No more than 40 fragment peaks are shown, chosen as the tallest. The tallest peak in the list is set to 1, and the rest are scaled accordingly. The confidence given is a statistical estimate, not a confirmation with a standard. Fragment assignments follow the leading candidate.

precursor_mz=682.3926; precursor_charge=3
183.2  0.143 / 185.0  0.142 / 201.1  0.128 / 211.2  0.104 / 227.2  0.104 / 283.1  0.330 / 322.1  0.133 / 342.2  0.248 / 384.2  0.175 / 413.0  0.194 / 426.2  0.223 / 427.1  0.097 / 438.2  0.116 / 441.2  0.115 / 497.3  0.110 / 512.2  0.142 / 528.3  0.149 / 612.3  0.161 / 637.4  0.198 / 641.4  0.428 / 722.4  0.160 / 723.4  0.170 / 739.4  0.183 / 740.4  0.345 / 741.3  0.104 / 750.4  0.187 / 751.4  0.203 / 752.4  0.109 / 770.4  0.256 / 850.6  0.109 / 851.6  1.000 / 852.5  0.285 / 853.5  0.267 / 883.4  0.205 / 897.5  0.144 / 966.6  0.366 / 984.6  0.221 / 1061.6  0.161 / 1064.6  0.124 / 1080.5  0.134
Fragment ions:
528.3  y4
641.4  y5
851.6  y7
1061.6  y9
322.1  b3
637.4  b6
750.4  b7
897.5  b8
984.6  b9
966.6  b9-H2O
722.4  a7
852.5  y7 13C
Interpretation: ALHLSDLFSPLPILELTR[+10.0083]
Chance of being right: 0.99
Alternative assignments: -
Modifications: a heavy SILAC label on R18 | Mass error: -1.8 ppm | Bonds covered: 8 of 17 | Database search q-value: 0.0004 | From protein: Leucine-rich repeat-containing protein 41 (LRRC41, Q15345) | Protein positions: 524-541 | Measured neutral mass: 2044.156 Da | Order not shown by the fragments: A1-H3, L4-D6, P10-L11, P12-I13, E15-R18

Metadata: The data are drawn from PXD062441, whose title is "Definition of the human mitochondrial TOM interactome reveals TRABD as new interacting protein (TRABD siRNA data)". The origin of the sample is Homo sapiens. enzyme=trypsin. MS/MS on Orbitrap Ascend, fragmentation by HCD. Fragments were measured at unit resolution, so match them within 0.5 m/z.